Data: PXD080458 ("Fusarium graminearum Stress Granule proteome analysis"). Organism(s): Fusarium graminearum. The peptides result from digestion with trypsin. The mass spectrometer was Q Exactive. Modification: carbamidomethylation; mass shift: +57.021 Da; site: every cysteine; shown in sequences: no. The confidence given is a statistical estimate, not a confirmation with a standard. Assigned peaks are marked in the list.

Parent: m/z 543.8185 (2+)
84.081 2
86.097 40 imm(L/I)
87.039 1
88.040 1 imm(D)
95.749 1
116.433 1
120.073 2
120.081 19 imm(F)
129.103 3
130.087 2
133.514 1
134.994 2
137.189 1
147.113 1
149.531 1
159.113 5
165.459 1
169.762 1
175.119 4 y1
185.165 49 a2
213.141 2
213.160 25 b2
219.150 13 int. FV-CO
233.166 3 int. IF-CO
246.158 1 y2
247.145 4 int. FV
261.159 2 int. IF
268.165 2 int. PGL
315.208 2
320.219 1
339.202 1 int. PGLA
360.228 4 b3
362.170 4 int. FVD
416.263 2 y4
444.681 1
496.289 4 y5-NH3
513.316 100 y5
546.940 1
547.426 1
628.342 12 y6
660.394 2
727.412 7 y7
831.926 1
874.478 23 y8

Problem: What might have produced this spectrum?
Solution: VIFVDPGLAR (99%)

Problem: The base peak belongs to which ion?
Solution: That peak, m/z 513.316, is y5: the last 5 residues (PGLAR), charge 1+.